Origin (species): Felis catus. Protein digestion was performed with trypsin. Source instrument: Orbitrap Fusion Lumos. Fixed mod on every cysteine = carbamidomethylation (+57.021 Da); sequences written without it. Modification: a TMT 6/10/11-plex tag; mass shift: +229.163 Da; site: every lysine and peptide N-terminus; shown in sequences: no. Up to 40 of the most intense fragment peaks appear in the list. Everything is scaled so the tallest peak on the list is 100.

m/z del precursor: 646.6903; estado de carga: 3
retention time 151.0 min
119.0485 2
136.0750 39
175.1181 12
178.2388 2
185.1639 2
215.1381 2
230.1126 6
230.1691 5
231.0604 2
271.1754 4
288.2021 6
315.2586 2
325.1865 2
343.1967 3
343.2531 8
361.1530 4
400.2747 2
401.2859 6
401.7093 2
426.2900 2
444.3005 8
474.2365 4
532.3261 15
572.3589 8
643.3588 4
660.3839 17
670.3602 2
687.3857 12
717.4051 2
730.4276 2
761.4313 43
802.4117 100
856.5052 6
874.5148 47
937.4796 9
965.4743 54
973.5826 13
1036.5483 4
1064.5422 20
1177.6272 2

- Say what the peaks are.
  802.4117 [b5], 965.4743 [b6], 874.5148 [y7], 761.4313 [y6], 136.0750 [imm Y], 1064.5422 [b7], 660.3839 [y5], 532.3261 [y4], 973.5826 [y8], 175.1181 [y1], 687.3857 [b4], 937.4796 [a6], 444.3005 [b2], 343.2531 [b1], 572.3589 [b3], 401.2859 [y3], 288.2021 [y2], 856.5052 [y7-H2O], 230.1126 [int TQ], 230.1691 [whole tag], 361.1530 [int TQM], 643.3588 [y5-NH3], 1036.5483 [a7], 474.2365 [int LTQM], 271.1754 [y2-NH3], 343.1967 [int LTQ], 426.2900 [b2-H2O], 1177.6272 [b8], 315.2586 [a1], 325.1865 [int LTQ-H2O], 231.0604 [int DD], 670.3602 [b4-NH3], 215.1381 [int LT]

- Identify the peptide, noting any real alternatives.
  {"LTQDDYVLTQMILR": "near certain"}

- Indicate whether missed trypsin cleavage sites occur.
  Count: 0.

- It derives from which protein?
  BD-FAE-like domain-containing protein (AFMID, A0ABI7ZWC9), residues 324 to 337.

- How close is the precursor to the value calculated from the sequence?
  The m/z calculates to 646.6904, so the error is -0.2 ppm.

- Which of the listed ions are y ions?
  y1, y2, y3, y4, y5, y6, y7 and y8.